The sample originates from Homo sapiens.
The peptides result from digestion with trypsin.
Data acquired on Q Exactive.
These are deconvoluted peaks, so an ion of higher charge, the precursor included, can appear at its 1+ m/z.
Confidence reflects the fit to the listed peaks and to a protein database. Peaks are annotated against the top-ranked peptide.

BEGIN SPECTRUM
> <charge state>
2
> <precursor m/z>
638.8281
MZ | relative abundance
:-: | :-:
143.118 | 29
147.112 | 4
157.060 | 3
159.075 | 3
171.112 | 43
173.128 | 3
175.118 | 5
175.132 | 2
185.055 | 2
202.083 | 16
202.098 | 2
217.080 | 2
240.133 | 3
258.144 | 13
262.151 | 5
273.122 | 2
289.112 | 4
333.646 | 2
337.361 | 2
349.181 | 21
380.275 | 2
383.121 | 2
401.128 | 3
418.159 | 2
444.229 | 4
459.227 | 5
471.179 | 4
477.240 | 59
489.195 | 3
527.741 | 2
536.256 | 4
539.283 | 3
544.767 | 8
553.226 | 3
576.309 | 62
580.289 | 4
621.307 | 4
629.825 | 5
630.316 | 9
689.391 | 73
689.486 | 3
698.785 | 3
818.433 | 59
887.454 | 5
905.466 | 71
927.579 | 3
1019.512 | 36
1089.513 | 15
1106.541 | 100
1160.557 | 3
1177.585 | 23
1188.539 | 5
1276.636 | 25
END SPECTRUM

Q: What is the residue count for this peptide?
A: It has 12 residues.

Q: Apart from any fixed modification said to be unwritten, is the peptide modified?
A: No, none to report.

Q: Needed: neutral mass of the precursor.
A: 1275.642 Da. Working: subtract the proton mass 1.00728 from the m/z, then multiply by 2.

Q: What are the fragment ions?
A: 175.118 y1, 262.151 y2, 349.181 y3, 477.240 y4, 576.309 y5, 689.391 y6, 818.433 y7, 905.466 y8, 1019.512 y9, 1106.541 y10, 1177.585 y11, 171.112 b2, 258.144 b3, 459.227 y4-H2O, 887.454 y8-H2O, 444.229 y8-H2O++, 1089.513 y10-NH3, 544.767 y10-H2O++, 1160.557 y11-NH3, 580.289 y11-H2O++, 240.133 b3-H2O, 143.118 a2, 629.825 precursor-H2O++, 630.316 precursor-NH3++, 159.075 internal-AS, 202.083 internal-SN, 217.080 internal-SE, 289.112 internal-SNS, 418.159 internal-SNSE

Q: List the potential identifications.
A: VASNSELVQSSR, confident, 99%